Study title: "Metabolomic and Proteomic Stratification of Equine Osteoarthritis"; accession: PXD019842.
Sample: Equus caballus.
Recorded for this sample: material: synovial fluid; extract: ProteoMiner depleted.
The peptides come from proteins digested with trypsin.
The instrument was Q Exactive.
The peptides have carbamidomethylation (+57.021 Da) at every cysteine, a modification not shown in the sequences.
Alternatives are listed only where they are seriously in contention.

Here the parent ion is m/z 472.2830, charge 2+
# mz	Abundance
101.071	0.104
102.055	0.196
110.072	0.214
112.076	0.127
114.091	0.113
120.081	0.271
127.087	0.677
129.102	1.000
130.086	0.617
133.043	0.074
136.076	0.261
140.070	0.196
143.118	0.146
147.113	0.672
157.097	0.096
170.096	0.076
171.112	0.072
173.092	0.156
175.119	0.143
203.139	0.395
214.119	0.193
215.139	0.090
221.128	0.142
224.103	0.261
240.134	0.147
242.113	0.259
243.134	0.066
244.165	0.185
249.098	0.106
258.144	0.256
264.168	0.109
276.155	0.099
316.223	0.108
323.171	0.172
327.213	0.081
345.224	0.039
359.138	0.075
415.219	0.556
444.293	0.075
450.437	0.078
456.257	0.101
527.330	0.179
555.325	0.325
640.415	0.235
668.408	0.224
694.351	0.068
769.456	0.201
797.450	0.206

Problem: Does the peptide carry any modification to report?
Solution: None.

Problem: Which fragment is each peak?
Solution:
147.11 y1 +K
276.16 y2 +E
171.11 b2 +GL
327.21 b3 +R
456.26 b4 +E
555.33 b5 +V
668.41 b6 +I
797.45 b7 +E
129.10 y1-H2O
130.09 y1-NH3
258.14 y2-H2O
143.12 a2
527.33 a5
640.42 a6
769.46 a7
102.06 immonium E

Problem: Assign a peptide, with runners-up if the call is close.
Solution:
1. GLREVIEK | 0.99